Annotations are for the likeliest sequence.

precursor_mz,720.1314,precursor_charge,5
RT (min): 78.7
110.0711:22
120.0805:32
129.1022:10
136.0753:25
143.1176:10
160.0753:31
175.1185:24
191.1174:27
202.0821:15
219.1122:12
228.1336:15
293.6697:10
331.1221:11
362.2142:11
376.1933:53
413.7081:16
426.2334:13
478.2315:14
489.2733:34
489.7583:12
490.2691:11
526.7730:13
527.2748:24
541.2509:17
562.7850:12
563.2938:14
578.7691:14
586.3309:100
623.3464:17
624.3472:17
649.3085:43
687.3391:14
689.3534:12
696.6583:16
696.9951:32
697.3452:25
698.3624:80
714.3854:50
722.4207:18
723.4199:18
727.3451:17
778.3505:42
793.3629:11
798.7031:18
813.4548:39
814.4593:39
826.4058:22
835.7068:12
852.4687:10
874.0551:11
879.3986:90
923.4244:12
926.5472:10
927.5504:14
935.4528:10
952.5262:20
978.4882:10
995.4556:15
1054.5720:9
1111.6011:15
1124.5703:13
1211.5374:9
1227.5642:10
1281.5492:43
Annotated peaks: y1 at 175.12, y4 at 376.19, y5 at 489.27, y6 at 649.31, y7 at 778.35, y8 at 879.40, b2 at 219.11, b17++ at 923.42, b19+++ at 696.66, b23+++ at 835.71, a2 at 191.12, int. GGS at 202.08, int. GGI at 228.13, Imm-H at 110.07, Imm-F at 120.08, b19+++ iso1 at 697.00
Plausible peptides: {"AFFDVHEQEGSHPGGIHLEMTGQNVTEC[+57.0215]IGGSR": "90%"}
Chemical formula: C152H230N46O52S2; Theoretical neutral mass: 3595.6209 Da; Explained intensity: 33%; Backbone bonds with an ion: 10 of 32; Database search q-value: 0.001; Neutral mass: 3595.621 Da

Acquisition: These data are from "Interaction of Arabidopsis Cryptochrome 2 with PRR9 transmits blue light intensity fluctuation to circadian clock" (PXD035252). Organism: Arabidopsis thaliana. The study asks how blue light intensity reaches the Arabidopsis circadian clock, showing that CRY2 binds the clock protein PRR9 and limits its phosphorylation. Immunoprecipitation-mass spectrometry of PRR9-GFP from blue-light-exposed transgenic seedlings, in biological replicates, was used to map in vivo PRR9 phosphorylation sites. Sample details: genotype: PRR9:PRR9-GFP transgenic; material: seedlings; treatment: blue light 40 µmol m-2 s-1; time: 5 h blue light from ZT0 (ZT5); medium: MS medium with 3% sucrose; extract: GFP-Trap immunoprecipitation of PRR9-GFP, on-bead trypsin digest. The digestion used trypsin. Acquisition details: instrument Orbitrap Fusion Lumos, fragmentation HCD.